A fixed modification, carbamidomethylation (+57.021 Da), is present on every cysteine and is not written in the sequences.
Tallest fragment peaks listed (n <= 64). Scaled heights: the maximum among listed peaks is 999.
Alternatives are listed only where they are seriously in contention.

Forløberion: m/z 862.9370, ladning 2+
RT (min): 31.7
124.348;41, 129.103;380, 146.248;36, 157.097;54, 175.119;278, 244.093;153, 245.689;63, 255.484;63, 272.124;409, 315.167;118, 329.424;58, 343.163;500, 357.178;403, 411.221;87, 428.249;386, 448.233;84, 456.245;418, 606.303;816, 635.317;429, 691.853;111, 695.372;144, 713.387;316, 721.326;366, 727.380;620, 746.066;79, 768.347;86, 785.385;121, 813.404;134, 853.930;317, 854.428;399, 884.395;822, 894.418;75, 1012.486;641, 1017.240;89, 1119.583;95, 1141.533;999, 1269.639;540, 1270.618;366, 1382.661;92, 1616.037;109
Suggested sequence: VGDALKEKYDSAAAMR (prob. 99%)
Modified residues: none
Chemical formula: C73H121N21O25S
Precursor error: +1.8 ppm
Bond coverage: 12 of 15
Neutral mass: 1723.859 Da
Interpreted peaks:
  175.119 y1
  448.233 y4
  606.303 y6
  721.326 y7
  884.395 y8
  1012.486 y9
  1141.533 y10
  1269.639 y11
  635.317 y11(2+)
  691.853 y12(2+)
  727.380 y13(2+)
  813.404 y15(2+)
  157.097 b2
  272.124 b3
  343.163 b4
  456.245 b5
  713.387 b7
  1119.583 b10
  695.372 b7-H2O
  129.103 a2
  315.167 a4
  428.249 a5
  853.930 parent-H2O(2+)
  854.428 parent-NH3(2+)
  244.093 internal GDA
  357.178 internal GDAL

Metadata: Sample source (organism): Homo sapiens. The digest was prepared with trypsin. For these spectra the fragmentation method was HCD.